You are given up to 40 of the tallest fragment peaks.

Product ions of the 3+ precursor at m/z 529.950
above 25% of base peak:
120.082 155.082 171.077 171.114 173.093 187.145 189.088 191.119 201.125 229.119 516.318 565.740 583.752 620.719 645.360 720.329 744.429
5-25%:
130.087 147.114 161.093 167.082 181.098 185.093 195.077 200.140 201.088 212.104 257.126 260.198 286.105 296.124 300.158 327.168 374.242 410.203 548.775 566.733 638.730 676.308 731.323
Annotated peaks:
130.087 y1-17
147.114 y1
161.093 a2
171.077 b2-18
189.088 b2
257.126 int AAN
260.198 y2
286.105 b3-18
300.158 int VEA
327.168 int PTQ
374.242 y3
516.318 y5
645.360 y6
731.323 b7
744.429 y7
Proposed peptide: STDPTQTLVEAANLK
Est. probability: 99%
Theoretical neutral mass: 1586.8152 Da
Matched intensity: 41%
Bonds covered: 8 of 14
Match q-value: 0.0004
Protein match: VWFA domain-containing protein (MGAL_10B016145, A0A8B6BU85)
Residues: 435-449

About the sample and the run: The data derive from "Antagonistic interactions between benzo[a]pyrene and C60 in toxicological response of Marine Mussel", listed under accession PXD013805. This sample is of Mytilus galloprovincialis origin. Marine mussels were exposed for 3 days to benzo[a]pyrene, fullerene (nC60) or mixtures of benzo[a]pyrene with 1 mg/L nC60, against a DMSO vehicle control, to study the interaction of the two contaminants. Label-free shotgun proteomics of digestive gland tissue (3 pooled mussels per replicate) was used alongside DNA damage biomarkers and chemical uptake measurements. Sample conditions: material: digestive gland. Digestion of the proteins employed trypsin. Mass spectrometer: LTQ Orbitrap Velos.